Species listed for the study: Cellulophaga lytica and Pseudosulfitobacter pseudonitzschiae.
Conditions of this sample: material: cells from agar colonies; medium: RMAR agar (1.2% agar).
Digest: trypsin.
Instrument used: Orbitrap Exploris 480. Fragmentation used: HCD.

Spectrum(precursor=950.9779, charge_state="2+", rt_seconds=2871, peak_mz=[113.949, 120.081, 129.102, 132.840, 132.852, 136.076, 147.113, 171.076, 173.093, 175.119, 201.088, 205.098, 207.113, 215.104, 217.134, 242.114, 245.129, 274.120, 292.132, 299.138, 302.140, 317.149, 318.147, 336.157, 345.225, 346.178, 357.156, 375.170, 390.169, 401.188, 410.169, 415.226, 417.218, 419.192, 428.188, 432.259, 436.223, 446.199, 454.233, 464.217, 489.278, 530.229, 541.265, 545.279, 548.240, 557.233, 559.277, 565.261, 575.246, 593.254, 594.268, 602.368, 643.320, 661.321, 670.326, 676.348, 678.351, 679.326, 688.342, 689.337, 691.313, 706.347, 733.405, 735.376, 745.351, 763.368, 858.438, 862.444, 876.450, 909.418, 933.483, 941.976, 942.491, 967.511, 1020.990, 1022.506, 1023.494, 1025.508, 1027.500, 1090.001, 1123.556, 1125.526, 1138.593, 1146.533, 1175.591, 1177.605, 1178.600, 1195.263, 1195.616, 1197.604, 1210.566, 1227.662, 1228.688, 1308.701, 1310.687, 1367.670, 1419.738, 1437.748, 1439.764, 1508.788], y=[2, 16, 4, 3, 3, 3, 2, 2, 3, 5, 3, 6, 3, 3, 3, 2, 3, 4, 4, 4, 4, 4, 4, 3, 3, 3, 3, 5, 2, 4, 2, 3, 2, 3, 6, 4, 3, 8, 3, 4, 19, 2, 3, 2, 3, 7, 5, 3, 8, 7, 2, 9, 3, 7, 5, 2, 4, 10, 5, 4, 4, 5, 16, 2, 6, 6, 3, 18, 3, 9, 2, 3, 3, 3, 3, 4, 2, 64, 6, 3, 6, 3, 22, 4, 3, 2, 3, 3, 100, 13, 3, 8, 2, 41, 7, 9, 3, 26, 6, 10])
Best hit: FGSTAELGIYEMLGSGLR
Reliability: 0.99
PTMs: none
Molecular formula: C84H133N21O27S
Calculated monoisotopic mass: 1899.9400 Da
Matched intensity: 66%
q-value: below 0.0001
From protein: DNA repair protein RadA (radA, F0RES9)
Residues: 255-272
Species: Cellulophaga lytica
Stretches of unproven order: F1-G2, G16-L17
Peak labels:
- y1, 175.119
- y3, 345.225
- y4, 432.259
- y5, 489.278
- y6, 602.368
- y7, 733.405
- y8, 862.444
- y9, 1025.508
- y10, 1138.593
- y11, 1195.616
- y12, 1308.701
- y13, 1437.748
- y14, 1508.788
- b2, 205.098
- b3, 292.132
- b5, 464.217
- b6, 593.254
- b7, 706.347
- b8, 763.368
- b9, 876.450
- y4-NH3, 415.226
- y11-H2O, 1177.605
- y11-NH3, 1178.600
- y13-H2O, 1419.738
- b3-H2O, 274.120
- b4-H2O, 375.170
- b5-H2O, 446.199
- b6-H2O, 575.246
- b7-H2O, 688.342
- b8-H2O, 745.351
- b9-H2O, 858.438
- a5, 436.223
- a6, 565.261
- a7, 678.351
- precursor-H2O 2+, 941.976
- int TA, 173.093
- int AE, 201.088
- int GSTA, 317.149
- imm. F, 120.081
- imm. Y, 136.076